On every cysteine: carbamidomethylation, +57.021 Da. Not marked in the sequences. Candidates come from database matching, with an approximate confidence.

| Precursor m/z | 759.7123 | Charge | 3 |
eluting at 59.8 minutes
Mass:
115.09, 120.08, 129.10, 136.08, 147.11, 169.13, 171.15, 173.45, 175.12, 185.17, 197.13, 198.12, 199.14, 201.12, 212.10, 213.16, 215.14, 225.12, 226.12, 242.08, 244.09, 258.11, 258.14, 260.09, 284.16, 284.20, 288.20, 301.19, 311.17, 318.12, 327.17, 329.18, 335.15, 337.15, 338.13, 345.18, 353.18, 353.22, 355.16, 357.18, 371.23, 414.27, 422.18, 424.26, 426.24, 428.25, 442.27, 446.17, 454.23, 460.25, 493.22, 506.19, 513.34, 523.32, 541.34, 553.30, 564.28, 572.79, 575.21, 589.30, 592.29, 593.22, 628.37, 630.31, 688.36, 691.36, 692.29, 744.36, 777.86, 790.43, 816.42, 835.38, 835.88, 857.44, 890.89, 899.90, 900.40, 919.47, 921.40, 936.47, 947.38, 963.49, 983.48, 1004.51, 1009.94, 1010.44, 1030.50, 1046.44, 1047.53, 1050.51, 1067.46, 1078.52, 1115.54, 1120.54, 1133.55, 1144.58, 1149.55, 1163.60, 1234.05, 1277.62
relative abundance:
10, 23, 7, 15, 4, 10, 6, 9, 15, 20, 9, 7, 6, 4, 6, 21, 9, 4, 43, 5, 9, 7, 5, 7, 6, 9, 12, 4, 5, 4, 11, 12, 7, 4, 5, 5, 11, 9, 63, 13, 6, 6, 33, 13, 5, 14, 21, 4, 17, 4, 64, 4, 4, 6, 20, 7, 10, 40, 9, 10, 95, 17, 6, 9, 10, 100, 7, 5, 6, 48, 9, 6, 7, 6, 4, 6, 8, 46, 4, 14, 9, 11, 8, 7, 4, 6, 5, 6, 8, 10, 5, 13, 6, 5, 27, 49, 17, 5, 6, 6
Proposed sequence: VIASAVSN(+0.98)GGFEPQEVVVASCR (confidence 0.95)
Calculated mass: 2276.1107 Da
Error: +1.9 ppm
Backbone bonds with an ion: 18 of 21
Protein match: Large ribosomal subunit protein uL22 (rplV, A0AA86AN90)
Taxon: Sulfurospirillum multivorans
Residues whose order the peaks leave open: V1-I2, N8-G10
Peaks accounted for:
120.08	immonium F
171.15	int(VV-CO)
175.12	y1
185.17	a2
198.12	int(PQ-CO)
199.14	int(VV)
213.16	b2
226.12	int(PQ)
242.08	int(SN(+0.98)G-H2O)
258.11	int(QE)
258.14	int(SAV)
260.09	int(SN(+0.98)G)
284.20	b3
318.12	y2-NH3
329.18	int(ASAV)
335.15	y2
337.15	int(EPQ-H2O)
345.18	int(SAVS)
353.22	b4-H2O
355.16	int(EPQ)
357.18	int(QEV)
371.23	b4
414.27	a5
422.18	y3
424.26	b5-H2O
442.27	b5
454.23	int(PQEV)
493.22	y4
513.34	a6
523.32	b6-H2O
541.34	b6
553.30	int(PQEVV)
564.28	y10-NH3²⁺
572.79	y10²⁺
592.29	y5
628.37	b7
691.36	y6
790.43	y7
857.44	b10
919.47	y8
1004.51	b11
1030.50	y9-NH3
1047.53	y9
1115.54	b12-H2O
1133.55	b12
1144.58	y10

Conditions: Species in the dataset: Sulfurospirillum multivorans and Sulfurospirillum cavolei NBRC 109482. The enzyme used for digestion was trypsin. Instrument used: Orbitrap Fusion. Fragmentation used: HCD.